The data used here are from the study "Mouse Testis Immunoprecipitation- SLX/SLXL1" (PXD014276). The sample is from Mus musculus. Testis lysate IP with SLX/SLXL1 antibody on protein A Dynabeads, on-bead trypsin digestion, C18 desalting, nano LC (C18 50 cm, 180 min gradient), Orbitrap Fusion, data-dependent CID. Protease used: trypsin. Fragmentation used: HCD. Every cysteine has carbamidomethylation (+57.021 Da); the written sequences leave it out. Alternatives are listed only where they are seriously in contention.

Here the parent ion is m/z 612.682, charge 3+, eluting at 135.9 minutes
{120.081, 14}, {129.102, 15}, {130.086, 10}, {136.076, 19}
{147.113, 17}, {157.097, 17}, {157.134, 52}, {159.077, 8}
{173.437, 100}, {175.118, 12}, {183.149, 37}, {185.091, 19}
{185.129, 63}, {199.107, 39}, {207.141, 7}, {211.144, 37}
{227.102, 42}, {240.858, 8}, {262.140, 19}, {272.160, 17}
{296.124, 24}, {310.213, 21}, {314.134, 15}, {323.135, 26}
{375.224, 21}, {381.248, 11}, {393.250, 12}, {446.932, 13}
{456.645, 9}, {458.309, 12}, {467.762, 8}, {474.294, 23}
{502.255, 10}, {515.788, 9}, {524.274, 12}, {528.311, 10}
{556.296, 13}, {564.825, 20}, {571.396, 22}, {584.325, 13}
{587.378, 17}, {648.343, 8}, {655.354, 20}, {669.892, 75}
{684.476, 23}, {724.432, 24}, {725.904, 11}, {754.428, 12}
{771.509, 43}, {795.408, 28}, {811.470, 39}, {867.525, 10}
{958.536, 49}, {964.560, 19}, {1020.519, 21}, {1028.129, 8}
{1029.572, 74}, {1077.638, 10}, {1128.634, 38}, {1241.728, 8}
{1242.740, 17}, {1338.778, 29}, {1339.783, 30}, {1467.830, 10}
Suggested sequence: LASPEPLVAFSHLVLDK
Estimated confidence: confident, 99%
Modifications: none
Calculated mass: 1835.0193 Da
Matched intensity: 58%
Precursor neutral mass: 1835.024 Da
Order taken from the database: L1-A2
Marked peaks: immonium F = 120.081 | y1-H2O = 129.102 | y1-NH3 = 130.086 | y1 = 147.113 | int SP-CO = 157.097 | a2 = 157.134 | int AS = 159.077 | int PL-CO = 183.149 | int SP = 185.091 | b2 = 185.129 | int PL = 211.144 | y2 = 262.140 | b3 = 272.160 | int SPE-H2O = 296.124 | int PLV = 310.213 | int SPE = 314.134 | y3 = 375.224 | int PLVA = 381.248 | y4 = 474.294 | y10++ = 564.825 | y5 = 587.378 | y12++ = 669.892 | y6 = 724.432 | y13-NH3++ = 725.904 | y7 = 811.470 | y8 = 958.536 | y9 = 1029.572 | y10 = 1128.634 | y11 = 1241.728 | y12 = 1338.778 | y12 13C = 1339.783 | y13 = 1467.830
Further peaks fit a co-eluting peptide: EPNLSLLLGIR/2 at m/z 612.87, with y1 = 175.118 | b2 = 227.102 | y4 = 458.309 | y5 = 571.396 | y6 = 684.476 | y7 = 771.509